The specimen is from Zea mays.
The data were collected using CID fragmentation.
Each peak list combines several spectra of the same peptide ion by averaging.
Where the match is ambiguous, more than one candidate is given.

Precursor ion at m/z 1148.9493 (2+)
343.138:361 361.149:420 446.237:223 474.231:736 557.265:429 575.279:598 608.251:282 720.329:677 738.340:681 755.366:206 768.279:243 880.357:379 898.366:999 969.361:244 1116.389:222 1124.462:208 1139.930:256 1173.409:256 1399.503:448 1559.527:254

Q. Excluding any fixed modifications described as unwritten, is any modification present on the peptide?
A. Modified: yes (carbamidomethylation on C1, carbamidomethylation on C7, carbamidomethylation on C13, carbamidomethylation on C14 and carbamidomethylation on C15).

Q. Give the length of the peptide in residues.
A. Residues: 18.

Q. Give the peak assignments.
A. y4 (608.25), y5 (768.28), y8 (1116.39), y9 (1173.41), y11 (1399.50), y12 (1559.53), b3 (361.15), b4 (474.23), b5 (575.28), b6 (738.34), b7 (898.37), b9 (1124.46), b3-H2O (343.14), b5-H2O (557.27), b6-H2O (720.33), b7-H2O (880.36), a4 (446.24), precursor-H2O²⁺ (1139.93)

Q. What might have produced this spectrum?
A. C[+57.0215]SLLTYC[+57.0215]PEGSTC[+57.0215]C[+57.0215]C[+57.0215]SWR, secure